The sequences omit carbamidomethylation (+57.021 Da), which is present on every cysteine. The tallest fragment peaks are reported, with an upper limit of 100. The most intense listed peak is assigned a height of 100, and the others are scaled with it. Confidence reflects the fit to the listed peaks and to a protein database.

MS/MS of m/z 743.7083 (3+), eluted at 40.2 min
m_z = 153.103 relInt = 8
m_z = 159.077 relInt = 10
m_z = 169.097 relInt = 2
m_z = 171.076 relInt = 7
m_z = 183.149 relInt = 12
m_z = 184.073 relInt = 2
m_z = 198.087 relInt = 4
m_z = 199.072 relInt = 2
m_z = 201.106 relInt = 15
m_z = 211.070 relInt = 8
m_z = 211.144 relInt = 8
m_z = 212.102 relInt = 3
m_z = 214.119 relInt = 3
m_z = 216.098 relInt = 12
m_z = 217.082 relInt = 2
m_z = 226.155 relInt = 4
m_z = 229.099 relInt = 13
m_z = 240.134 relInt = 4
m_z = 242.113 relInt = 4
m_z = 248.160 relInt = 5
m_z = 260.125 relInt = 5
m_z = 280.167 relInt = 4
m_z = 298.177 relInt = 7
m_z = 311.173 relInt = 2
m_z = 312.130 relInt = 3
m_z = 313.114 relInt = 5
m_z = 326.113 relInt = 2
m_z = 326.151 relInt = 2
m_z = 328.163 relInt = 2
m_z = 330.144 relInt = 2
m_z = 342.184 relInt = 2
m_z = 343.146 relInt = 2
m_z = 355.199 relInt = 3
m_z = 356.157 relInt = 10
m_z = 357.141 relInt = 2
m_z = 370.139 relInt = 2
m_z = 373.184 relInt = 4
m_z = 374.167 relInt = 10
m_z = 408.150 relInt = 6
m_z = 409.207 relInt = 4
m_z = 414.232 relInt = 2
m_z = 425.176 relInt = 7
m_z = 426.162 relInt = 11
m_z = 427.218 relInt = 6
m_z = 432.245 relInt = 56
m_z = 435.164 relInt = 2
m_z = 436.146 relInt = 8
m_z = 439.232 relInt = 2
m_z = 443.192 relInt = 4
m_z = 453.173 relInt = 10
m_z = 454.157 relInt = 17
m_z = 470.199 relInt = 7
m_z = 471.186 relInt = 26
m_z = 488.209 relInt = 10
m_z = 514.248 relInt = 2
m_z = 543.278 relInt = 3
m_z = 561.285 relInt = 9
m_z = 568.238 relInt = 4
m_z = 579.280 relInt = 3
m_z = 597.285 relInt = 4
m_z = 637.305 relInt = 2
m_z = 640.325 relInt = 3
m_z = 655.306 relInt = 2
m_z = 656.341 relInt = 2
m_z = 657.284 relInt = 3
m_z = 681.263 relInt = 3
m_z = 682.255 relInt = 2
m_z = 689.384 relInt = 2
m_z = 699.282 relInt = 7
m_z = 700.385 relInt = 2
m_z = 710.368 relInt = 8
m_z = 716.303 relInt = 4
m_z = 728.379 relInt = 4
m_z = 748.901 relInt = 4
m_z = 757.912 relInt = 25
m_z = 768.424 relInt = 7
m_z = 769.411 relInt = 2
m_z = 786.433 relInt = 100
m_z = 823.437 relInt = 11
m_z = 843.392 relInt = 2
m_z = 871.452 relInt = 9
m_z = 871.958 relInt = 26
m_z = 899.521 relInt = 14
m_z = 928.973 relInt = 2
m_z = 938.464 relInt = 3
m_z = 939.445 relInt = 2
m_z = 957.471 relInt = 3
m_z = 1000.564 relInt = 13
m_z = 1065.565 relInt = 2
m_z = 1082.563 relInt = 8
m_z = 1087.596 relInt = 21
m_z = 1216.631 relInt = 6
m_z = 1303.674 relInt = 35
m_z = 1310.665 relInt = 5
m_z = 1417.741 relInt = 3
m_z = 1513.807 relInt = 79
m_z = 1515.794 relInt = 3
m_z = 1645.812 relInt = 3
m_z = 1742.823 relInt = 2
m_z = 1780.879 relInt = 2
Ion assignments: {"248.160": "y2 +TK", "432.245": "y4 +PS", "561.285": "y5 +E", "689.384": "y6 +K", "786.433": "y7 +P", "899.521": "y8 +L", "1000.564": "y9 +T", "1087.596": "y10 +S", "1216.631": "y11 +E", "1303.674": "y12 +S", "1513.807": "y14 +PL", "871.452": "y16^2+ +PM", "159.077": "b2 +TG", "260.125": "b3 +T", "374.167": "b4 +N", "488.209": "b5 +N", "716.303": "b7 +PM", "414.232": "y4-18", "543.278": "y5-18", "768.424": "y7-18", "769.411": "y7-17", "748.901": "y14-17^2+", "242.113": "b3-18", "356.157": "b4-18", "357.141": "b4-17", "470.199": "b5-18", "471.186": "b5-17", "568.238": "b6-17", "699.282": "b7-17", "939.445": "b18-17^2+", "183.149": "int(PL-28)", "198.087": "int(TN-18)", "199.072": "int(SE-18)", "201.106": "int(PM-28)", "211.144": "int(PL)", "212.102": "int(NP)", "216.098": "int(TN)", "217.082": "int(SE)", "226.155": "int(PK)", "229.099": "int(PM)", "280.167": "int(PLS-18)", "298.177": "int(PLS)", "326.151": "int(PMP)", "342.184": "int(MPL)", "343.146": "int(NPM)", "355.199": "int(PKE)", "427.218": "int(PLSE)", "514.248": "int(PLSES)", "640.325": "int(PKEPST)"}
Matches:
  TGTNNPMPLSESTLPKEPSTK (confidence 99%)
Modifications: none
Molecular formula: C94H157N25O35S
Calculated monoisotopic mass: 2228.0995 Da
Intensity explained: 69%
Backbone bonds with an ion: 15 of 20
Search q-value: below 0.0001
Taxon: Sordaria macrospora
Neutral mass: 2228.103 Da
Stretches of unproven order: T1-G2, P6-M7, P8-L9, P18-S19, T20-K21

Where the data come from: The sample derives from Sordaria macrospora. Conditions of this sample: strain: R19027 (wild type); genotype: wild type; genome: PRJNA391581; material: mycelium; time: 7 days; medium: BMM liquid medium; method: trypsin digestion, pH 8. Proteins were proteolysed with trypsin.